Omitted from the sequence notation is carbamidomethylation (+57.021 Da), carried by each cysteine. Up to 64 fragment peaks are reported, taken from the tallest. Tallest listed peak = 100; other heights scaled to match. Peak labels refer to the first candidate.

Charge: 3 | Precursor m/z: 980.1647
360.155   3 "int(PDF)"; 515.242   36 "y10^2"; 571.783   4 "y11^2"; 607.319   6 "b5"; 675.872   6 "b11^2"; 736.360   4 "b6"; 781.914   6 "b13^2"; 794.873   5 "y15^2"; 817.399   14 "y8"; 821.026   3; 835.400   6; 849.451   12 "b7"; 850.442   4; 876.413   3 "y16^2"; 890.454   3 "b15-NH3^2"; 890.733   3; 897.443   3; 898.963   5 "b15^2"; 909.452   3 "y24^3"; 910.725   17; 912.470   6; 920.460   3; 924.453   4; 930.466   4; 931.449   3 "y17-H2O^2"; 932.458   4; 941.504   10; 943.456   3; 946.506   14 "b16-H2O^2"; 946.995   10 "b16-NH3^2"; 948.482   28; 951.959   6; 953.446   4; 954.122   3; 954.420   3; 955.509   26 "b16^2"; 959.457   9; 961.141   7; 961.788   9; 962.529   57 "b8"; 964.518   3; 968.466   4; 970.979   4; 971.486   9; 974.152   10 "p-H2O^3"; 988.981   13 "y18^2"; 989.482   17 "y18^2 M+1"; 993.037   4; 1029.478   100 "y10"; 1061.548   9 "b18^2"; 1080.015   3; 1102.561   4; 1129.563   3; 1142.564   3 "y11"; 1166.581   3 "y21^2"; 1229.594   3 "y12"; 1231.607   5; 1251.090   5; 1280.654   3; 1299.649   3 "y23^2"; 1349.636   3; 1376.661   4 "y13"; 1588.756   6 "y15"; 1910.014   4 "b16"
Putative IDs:
1. VLQHEELLPKYPDFSIPDGSCPALGR 0.90
Mods: only the fixed ones
Explained intensity: 68%
Bonds covered: 13 of 25
Measured neutral mass: 2937.472 Da
Order not fixed by the main ion series: V1-L2, H4-E5, P9-K10, P12-D13, P17-D18, G19-R26

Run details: The fragmentation method was HCD. These are synthetic peptides, not a digest.